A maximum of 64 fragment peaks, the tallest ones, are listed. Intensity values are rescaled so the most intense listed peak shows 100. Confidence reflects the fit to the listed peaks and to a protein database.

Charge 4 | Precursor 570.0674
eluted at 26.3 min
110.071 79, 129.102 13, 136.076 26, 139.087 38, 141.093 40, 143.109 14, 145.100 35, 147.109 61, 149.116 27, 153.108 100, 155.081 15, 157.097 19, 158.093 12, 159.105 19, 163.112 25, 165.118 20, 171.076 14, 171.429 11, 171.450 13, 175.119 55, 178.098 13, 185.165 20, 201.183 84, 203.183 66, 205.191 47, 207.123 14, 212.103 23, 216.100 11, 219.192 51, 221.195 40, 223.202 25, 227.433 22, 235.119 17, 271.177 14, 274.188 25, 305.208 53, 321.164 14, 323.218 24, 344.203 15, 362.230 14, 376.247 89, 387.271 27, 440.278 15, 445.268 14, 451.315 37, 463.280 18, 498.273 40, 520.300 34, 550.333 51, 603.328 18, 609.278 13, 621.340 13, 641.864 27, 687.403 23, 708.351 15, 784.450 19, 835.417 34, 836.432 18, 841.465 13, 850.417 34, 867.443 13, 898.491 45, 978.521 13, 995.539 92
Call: [iTRAQ8plex]-ASGTNDK[iTRAQ8plex]PGGPHYVLR, 99%
Theoretical neutral mass: 2276.2487 Da; Precursor mass error: -3.6 ppm; Intensity explained: 42%; Cleavages seen: 13 of 15; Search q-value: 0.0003; Source protein: Multifunctional fusion protein (ALDH4A1, A0A8C2ND28); Position in protein: 573-588; Order taken from the database: N5-D6, V14-L15
Identified fragments:
175.119: y1 +R
387.271: y3 +VL
550.333: y4 +Y
687.403: y5 +H
344.203: y5^2
784.450: y6 +P
841.465: y7 +G
898.491: y8 +G
995.539: y9 +P
498.273: y9^2
376.247: b1 +[iTRAQ8plex]-A
463.280: b2 +S
520.300: b3 +G
621.340: b4 +T
850.417: b6 +ND
641.864: b7^2 +K[iTRAQ8plex]
158.093: y1-NH3
271.177: y2-NH3
978.521: y9-NH3
445.268: b2-H2O
603.328: b4-H2O
212.103: int PGG
609.278: int PGGPHY
110.071: imm. H
136.076: imm. Y

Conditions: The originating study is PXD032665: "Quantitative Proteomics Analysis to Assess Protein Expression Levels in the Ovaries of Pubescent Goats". Species: Capra hircus. The sample: strain: Anhui white goat; material: ovary; itraq mix: prepubertal and pubertal ovaries. The proteins had been digested by trypsin. Analysis was carried out on Q Exactive HF.